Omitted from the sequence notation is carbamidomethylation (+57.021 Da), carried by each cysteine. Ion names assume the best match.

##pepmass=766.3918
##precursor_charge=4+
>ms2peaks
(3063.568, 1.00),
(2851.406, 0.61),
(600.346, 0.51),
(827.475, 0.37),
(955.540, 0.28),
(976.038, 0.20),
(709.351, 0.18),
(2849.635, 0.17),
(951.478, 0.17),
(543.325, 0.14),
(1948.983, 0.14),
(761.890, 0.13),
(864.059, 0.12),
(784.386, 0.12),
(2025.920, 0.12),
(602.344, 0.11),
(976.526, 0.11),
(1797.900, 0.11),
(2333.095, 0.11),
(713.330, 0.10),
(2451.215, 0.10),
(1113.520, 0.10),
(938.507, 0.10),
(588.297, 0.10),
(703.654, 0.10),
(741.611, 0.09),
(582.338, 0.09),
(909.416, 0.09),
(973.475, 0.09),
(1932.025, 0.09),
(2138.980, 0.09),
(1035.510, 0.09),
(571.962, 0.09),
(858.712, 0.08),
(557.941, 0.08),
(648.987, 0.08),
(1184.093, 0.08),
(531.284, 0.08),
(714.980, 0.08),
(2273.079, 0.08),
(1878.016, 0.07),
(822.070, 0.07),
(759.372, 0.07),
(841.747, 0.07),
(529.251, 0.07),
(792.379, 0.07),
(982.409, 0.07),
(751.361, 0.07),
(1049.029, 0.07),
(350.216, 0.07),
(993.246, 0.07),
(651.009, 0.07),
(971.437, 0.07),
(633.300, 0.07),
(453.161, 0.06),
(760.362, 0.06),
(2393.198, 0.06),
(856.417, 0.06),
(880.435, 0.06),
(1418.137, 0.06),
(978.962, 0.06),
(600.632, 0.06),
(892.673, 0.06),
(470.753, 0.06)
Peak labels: y5 at 543.325, y6 +G at 600.346, y8 +NL at 827.475, y9 +Q at 955.540, y21(2+) at 1184.093, b3 +VLH at 350.216, b10 at 1113.520, b16 at 1797.900, b17(3+) +F at 648.987, y6-18 at 582.338, y9-17 at 938.507, y17-18 at 1932.025, y22-17 at 2451.215, b9-18 at 982.409, b20-17 at 2333.095, p-18(4+) at 761.890
Rank 1: VLHMNTGSCLPHLLSHFYQNLGPGTIR 90%
Chemical formula: C136H212N40O37S2
Monoisotopic mass: 3061.5379 Da
Precursor mass error: +0.1 ppm
Share of listed intensity explained: 30%
Bond coverage: 9 of 26
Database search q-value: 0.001
Protein match: Alpha-2-antiplasmin (Serpinf2, Q61247)
Residues: 135-161
Protein's organism: Mus musculus
Observed mass: 3061.538 Da

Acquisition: The sample comes from Mus musculus. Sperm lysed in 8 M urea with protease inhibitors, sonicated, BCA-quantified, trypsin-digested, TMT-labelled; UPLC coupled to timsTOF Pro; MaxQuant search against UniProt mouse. Proteins were proteolysed with trypsin. The measurements were made on timsTOF Pro. Fragment peaks have been charge-reduced to 1+ wherever their charge could be determined.